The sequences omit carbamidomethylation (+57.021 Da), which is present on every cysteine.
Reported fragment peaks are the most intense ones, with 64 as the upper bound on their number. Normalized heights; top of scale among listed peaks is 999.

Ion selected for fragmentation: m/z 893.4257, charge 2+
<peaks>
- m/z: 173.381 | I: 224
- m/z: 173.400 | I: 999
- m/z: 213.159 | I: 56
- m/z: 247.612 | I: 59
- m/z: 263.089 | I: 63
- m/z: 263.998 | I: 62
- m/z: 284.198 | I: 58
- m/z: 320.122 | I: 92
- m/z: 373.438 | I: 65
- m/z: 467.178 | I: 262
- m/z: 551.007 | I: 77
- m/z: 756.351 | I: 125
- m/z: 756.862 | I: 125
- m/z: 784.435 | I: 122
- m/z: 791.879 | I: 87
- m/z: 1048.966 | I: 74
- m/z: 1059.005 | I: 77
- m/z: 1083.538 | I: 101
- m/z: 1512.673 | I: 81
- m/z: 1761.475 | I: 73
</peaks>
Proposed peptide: VIAVEESYLESVFGDE, 0.90
Elemental formula: C80H120N16O30
Monoisotopic mass: 1784.8356 Da
Precursor error: +0.7 ppm
Precursor neutral mass: 1784.837 Da
Peptide ends: one end was not made by the enzyme
Peak identities:
<peaks>
- m/z: 173.381 | I: 224 "?"
- m/z: 173.400 | I: 999 "?"
- m/z: 213.159 | I: 56 "b2"
- m/z: 247.612 | I: 59 "?"
- m/z: 263.089 | I: 63 "y2"
- m/z: 263.998 | I: 62 "?"
- m/z: 284.198 | I: 58 "b3"
- m/z: 320.122 | I: 92 "?"
- m/z: 373.438 | I: 65 "?"
- m/z: 467.178 | I: 262 "y4"
- m/z: 551.007 | I: 77 "?"
- m/z: 756.351 | I: 125 "?"
- m/z: 756.862 | I: 125 "?"
- m/z: 784.435 | I: 122 "?"
- m/z: 791.879 | I: 87 "?"
- m/z: 1048.966 | I: 74 "?"
- m/z: 1059.005 | I: 77 "?"
- m/z: 1083.538 | I: 101 "?"
- m/z: 1512.673 | I: 81 "?"
- m/z: 1761.475 | I: 73 "?"
</peaks>

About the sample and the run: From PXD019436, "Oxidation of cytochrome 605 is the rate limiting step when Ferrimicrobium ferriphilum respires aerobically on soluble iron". The origin of the sample is Ferrimicrobium acidiphilum DSM 19497. The sample: run type: fraction series; strain: DSM 19497; material: cells; fraction: basic reverse phase fraction 08. The proteins underwent trypsin digestion. Which instrument and fragmentation? Orbitrap Fusion and HCD.